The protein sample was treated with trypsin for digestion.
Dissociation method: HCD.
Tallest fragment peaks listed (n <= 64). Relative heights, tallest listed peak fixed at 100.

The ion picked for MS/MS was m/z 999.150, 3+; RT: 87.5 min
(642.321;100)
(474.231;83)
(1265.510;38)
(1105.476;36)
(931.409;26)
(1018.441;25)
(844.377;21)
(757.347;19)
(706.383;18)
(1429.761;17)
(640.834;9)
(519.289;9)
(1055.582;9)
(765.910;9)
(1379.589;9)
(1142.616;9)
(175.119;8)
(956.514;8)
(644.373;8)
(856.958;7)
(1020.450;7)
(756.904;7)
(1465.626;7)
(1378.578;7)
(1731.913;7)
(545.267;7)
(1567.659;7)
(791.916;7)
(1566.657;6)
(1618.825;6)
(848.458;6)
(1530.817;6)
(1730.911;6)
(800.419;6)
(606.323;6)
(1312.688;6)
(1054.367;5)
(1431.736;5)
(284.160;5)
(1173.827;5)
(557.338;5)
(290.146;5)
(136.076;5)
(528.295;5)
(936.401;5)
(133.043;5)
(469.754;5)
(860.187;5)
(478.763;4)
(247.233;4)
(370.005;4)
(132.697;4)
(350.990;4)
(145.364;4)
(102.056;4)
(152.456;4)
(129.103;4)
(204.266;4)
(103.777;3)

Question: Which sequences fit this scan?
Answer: VTSLRSPGASVSSSLTSLC[+57.0215]SSSSDPAPSDR [firm]

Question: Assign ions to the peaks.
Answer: 133.043 (imm. C(cam)), 175.119 (y1+), 290.146 (y2+), 469.754 (b10-H2O++), 474.231 (y4+), 478.763 (b10++), 519.289 (b11-H2O++), 528.295 (b11++), 545.267 (y5+), 557.338 (b5+), 606.323 (b13-H2O++), 642.321 (y6+), 644.373 (b6+), 706.383 (b15-H2O++), 756.904 (b16-H2O++), 757.347 (y7+), 765.910 (b16++), 800.419 (b17-H2O++), 844.377 (y8+), 856.958 (b18-H2O++), 931.409 (y9+), 956.514 (b10+), 1018.441 (y10+), 1020.450 (y20++), 1055.582 (b11+), 1105.476 (y11+), 1142.616 (b12+), 1265.510 (y12+), 1378.578 (y13+), 1379.589 (y13+ isotope), 1429.761 (b15+), 1465.626 (y14+), 1530.817 (b16+), 1566.657 (y15+), 1567.659 (y15+ isotope), 1730.911 (b18+), 1731.913 (b18+ isotope)

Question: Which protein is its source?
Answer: NHS-like protein 3 (NHSL3, Q9P206), residues 557 to 586.

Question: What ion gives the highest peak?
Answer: It is y6+ at m/z 642.321: the last 6 residues (PAPSDR), charge 1+.